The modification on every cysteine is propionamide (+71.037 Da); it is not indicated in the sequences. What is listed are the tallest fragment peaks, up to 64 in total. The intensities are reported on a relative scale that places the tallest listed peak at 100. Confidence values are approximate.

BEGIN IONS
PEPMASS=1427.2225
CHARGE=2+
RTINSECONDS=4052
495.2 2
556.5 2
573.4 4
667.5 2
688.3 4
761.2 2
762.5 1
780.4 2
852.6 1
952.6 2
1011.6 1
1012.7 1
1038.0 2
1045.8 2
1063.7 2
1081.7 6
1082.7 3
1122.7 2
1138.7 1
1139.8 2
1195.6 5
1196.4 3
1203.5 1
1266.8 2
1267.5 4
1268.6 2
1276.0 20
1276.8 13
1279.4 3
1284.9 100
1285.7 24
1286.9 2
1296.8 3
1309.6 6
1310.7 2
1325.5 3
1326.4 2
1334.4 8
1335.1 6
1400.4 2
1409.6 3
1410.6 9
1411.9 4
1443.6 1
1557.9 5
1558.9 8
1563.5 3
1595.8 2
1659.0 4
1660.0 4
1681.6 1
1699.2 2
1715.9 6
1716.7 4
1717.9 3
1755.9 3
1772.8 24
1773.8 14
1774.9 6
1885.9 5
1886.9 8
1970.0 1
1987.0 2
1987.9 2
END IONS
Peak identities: y5 573.4 | y6 688.3 | y8 952.6 | y11 1309.6 | y12 1410.6 | y13 1557.9 | y15 1715.9 | y16 1772.8 | y17 1885.9 | y24^2+ 1284.9 | y25^2+ 1334.4 | b14 1296.8 | b17 1659.0 | y24-H2O^2+ or y24-NH3^2+ 1276.0 | y11 isotope 1310.7 | b17 isotope 1660.0 | y15 isotope 1716.7 | y16 isotope 1773.8
Suggested sequence: SVVPGQVISTLGGTFTNNETYDQQGLK
Posterior probability: 0.99
Modifications: none
Error: +3.9 ppm
Intensity explained: 58%
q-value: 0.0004
Observed mass: 2852.430 Da
Order not fixed by the main ion series: S1-V2, P4-T10, G13-T14, N18-E19, T20-Y21, Q23-K27

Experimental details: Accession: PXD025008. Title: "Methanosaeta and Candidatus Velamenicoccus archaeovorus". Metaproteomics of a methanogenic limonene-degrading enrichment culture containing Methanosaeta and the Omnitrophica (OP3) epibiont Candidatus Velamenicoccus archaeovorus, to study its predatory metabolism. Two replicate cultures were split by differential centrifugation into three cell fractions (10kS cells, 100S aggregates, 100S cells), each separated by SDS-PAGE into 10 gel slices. The sample: run type: fraction series; organism: Methanosaeta and Candidatus Velamenicoccus archaeovorus (enrichment culture); material: cells; medium: methanogenic medium with limonene as carbon source; extract: 10 000 S pellet (10kS cells); fraction: gel slice 02. Digest: trypsin. The spectra come from LTQ Orbitrap Velos, and fragmentation was by CID. Fragment masses are of low resolution, good to about 0.5 m/z.